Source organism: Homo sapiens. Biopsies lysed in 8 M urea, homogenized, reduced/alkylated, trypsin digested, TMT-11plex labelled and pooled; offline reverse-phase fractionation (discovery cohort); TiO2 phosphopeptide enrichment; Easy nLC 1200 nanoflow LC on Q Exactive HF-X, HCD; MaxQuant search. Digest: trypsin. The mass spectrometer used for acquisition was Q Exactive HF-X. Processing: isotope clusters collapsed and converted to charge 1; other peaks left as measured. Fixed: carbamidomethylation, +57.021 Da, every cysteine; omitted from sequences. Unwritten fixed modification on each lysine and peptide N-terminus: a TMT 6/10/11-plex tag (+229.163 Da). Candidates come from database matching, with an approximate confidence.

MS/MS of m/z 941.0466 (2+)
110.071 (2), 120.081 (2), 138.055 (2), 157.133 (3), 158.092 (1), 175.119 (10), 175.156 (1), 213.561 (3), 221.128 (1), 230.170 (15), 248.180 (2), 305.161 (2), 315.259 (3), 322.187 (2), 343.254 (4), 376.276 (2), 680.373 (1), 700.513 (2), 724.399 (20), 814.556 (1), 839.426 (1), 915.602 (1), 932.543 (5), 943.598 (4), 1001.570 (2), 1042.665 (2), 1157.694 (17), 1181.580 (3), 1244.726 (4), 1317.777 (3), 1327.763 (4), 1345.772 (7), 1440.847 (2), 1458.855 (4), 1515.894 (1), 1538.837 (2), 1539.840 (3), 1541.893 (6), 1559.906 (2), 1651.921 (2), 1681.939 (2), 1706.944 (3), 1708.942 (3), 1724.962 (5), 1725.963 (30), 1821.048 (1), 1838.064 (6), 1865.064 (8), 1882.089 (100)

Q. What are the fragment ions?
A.
175.119 y1+
322.187 y2+
724.399 y6+
839.426 y7+
1181.580 y10+
1538.837 y11+
343.254 b1+
700.513 b2+
814.556 b3+
943.598 b4+
1042.665 b5+
1157.694 b6+
1244.726 b7+
1345.772 b8+
1458.855 b9+
1559.906 b10+
158.092 y1-NH3+
305.161 y2-NH3+
1327.763 b8-H2O+
1440.847 b9-H2O+
1541.893 b10-H2O+
315.259 a1+
915.602 a4+
1317.777 a8+
120.081 F immonium
230.170 cleaved tag
1539.840 y11+ iso1

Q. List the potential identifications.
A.
  IKNEVDSTLTFR: 99%

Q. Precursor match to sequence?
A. The error is +0.7 ppm relative to the theoretical m/z of 941.0459.

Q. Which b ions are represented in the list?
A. b1, b2, b3, b4, b5, b6, b7, b8, b9 and b10.

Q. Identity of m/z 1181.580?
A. For m/z 1181.580, the assignment is y10+: the last 10 residues (NEVDSTLTFR), charge 1+.